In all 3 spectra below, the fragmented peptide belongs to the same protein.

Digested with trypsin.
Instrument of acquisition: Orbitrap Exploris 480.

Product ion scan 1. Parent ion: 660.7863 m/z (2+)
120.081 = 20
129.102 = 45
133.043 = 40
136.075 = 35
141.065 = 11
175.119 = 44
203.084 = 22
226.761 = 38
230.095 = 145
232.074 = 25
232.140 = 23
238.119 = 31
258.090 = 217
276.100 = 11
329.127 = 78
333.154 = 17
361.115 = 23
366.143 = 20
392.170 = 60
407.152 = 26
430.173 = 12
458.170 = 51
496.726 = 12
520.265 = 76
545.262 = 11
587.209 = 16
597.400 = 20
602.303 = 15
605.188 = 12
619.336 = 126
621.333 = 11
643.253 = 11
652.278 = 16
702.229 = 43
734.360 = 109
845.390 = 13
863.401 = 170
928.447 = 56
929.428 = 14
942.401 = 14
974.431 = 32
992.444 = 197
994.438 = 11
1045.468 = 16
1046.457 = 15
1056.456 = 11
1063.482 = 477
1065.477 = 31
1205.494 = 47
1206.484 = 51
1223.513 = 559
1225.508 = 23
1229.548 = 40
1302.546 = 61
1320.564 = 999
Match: PC(cam)AEEDVKC(cam)GR
Match confidence: firm, 99%
Interpreted peaks:
133.04 C(cam) immonium
175.12 y1
230.10 a2
232.07 int(C(cam)A)
232.14 y2
258.09 b2
329.13 b3
361.12 int(C(cam)AE)
392.17 y3
430.17 a4
458.17 b4
496.73 y8^2
520.27 y4
587.21 b5
602.30 y5-NH3
619.34 y5
652.28 prec-NH3^2
734.36 y6
845.39 y7-H2O
863.40 y7
974.43 y8-H2O
992.44 y8
1045.47 y9-H2O
1046.46 y9-NH3
1063.48 y9
1205.49 y10-H2O
1206.48 y10-NH3
1223.51 y10
1320.56 prec

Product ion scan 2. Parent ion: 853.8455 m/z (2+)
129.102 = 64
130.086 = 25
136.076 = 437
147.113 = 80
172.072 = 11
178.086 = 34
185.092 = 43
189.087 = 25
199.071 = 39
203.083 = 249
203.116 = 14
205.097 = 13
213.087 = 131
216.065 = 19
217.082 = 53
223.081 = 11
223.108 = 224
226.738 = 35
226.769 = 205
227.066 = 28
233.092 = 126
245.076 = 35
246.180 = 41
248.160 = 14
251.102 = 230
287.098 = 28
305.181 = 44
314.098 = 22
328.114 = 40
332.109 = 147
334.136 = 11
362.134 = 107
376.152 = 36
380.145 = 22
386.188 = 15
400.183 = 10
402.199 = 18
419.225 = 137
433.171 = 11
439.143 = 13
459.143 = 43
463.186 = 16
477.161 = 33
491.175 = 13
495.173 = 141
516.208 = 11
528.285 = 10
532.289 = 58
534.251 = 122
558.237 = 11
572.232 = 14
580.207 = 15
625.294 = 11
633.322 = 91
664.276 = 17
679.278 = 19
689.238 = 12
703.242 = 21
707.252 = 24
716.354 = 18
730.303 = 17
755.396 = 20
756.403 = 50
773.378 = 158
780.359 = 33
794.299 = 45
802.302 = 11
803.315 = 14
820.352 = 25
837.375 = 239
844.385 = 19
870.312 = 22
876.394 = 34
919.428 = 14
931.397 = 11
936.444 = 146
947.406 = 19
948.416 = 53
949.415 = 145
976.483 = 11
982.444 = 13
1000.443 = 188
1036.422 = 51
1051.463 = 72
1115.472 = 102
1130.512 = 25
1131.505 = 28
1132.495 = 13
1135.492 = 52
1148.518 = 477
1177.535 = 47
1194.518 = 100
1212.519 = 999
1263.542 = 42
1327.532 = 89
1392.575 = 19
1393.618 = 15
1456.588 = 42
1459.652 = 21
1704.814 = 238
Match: YSEDPDYGM(ox)VDNGTK
Match confidence: firm, 99%
Interpreted peaks:
129.10 y1-H2O
130.09 y1-NH3
136.08 Y immonium
147.11 y1
172.07 int(NG)
185.09 int(DP-CO)
189.09 int(SE-CO)
199.07 int(SE-H2O)
213.09 int(DP)
217.08 int(SE)
223.11 a2
227.07 int(ED-H2O)
233.09 b2-H2O
245.08 int(ED)
248.16 y2
251.10 b2
287.10 int(DNG)
305.18 y3
314.10 int(SED-H2O)
328.11 int(DPD)
332.11 int(SED)
362.13 b3-H2O
376.15 int(PDY)
380.15 b3
402.20 y4-NH3
419.23 y4
433.17 int(PDYG)
477.16 b4-H2O
491.18 int(DPDY)
495.17 b4
534.25 y5
558.24 y10^2
580.21 int(PDYGM(ox))
633.32 y6
664.28 y12^2
679.28 int(PDYGM(ox)V)
689.24 b6-H2O
707.25 b6
716.35 y7-CH4SO
773.38 y8-CH4SO
780.36 y7
820.35 y8-NH3
837.38 y8
870.31 b7
936.44 y9-CH4SO
1000.44 y9
1051.46 y10-CH4SO
1115.47 y10
1148.52 y11-CH4SO
1194.52 y11-H2O
1212.52 y11
1263.54 y12-CH4SO
1456.59 y13

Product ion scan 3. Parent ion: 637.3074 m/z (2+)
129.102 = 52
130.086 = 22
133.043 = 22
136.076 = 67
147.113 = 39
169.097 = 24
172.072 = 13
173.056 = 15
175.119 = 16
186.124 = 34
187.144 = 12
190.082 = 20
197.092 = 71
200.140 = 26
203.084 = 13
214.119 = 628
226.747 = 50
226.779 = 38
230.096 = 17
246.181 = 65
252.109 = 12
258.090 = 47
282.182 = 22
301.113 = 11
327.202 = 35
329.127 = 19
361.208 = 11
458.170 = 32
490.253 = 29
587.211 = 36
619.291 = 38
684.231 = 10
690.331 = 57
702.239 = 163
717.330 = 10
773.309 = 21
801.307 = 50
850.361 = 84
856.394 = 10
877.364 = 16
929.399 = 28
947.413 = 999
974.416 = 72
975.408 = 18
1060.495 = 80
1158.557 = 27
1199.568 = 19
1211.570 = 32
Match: VNIPC(cam)AEEDVK
Match confidence: firm, 99%
Interpreted peaks:
129.10 y1-H2O
130.09 y1-NH3
133.04 C(cam) immonium
147.11 y1
186.12 a2
197.09 b2-NH3
214.12 b2
230.10 int(PC(cam)-CO)
246.18 y2
258.09 int(PC(cam))
327.20 b3
329.13 int(PC(cam)A)
361.21 y3
458.17 int(PC(cam)AE)
490.25 y4
587.21 int(PC(cam)AEE)
619.29 y5
690.33 y6
702.24 int(PC(cam)AEED)
850.36 y7
929.40 y8-H2O
947.41 y8
1060.50 y9

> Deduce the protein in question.
Snake venom metalloproteinase (A0A1L8D691, Bothrops atrox).

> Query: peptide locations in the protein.
VNIPCAEEDVK (546-556), PCAEEDVKCGR (549-559), YSEDPDYGMVDNGTK (573-587).

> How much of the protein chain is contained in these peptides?
Sequence coverage is 5% (29 of 606 residues).